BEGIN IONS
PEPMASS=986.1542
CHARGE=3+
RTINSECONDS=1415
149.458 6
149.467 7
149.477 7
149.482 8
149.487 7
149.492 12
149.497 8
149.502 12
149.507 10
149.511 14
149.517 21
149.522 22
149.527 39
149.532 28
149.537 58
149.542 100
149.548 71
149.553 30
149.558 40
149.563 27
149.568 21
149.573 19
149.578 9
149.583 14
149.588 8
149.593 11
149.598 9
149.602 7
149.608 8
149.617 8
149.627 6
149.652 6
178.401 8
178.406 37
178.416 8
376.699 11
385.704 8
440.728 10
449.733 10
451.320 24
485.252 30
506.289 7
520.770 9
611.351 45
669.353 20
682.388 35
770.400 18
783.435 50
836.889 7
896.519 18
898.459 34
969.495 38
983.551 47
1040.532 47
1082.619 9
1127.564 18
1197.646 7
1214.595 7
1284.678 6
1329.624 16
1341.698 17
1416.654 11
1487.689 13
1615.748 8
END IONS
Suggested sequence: [TMTpro]-GGSYTQAASSDSAQGSDVSLTAC[Carbamidomethyl]K[TMTpro]
Reliability: 0.99
Modified residues: a TMTpro tag on the N-terminus, carbamidomethylation on C23 and a TMTpro tag on K24; Precursor error: +1.0 ppm; Share of listed intensity explained: 39%; Cleavages seen: 21 of 23; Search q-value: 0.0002; Protein match: HLA class I histocompatibility antigen, A alpha chain (HLA-A, P04439); Protein positions: 341-364; Taxon: Homo sapiens; Observed mass: 2955.441 Da
Ion assignments:
451.32,y1
506.29,b3
611.35,y2
669.35,b4
682.39,y3
770.40,b5
783.44,y4
896.52,y5
898.46,b6
969.50,b7
983.55,y6
1040.53,b8
1082.62,y7
1127.56,b9
1197.65,y8
1214.60,b10
1284.68,y9
1329.62,b11
1341.70,y10
1416.65,b12
1487.69,b13
1615.75,b14

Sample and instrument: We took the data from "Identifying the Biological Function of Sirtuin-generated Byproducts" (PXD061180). In terms of species, the sample is from Homo sapiens. Sample details: strain: HCT116; material: cell lysate; extract: soluble fraction after 48-58 °C heat gradient; multiplexed treatments: water control, O-acetyl-ADP-ribose, ADP-ribose, nicotinamide, NAD, AMP (1 mM each). Protease for the digest: trypsin. Recorded with HCD fragmentation (instrument: Orbitrap Fusion Lumos).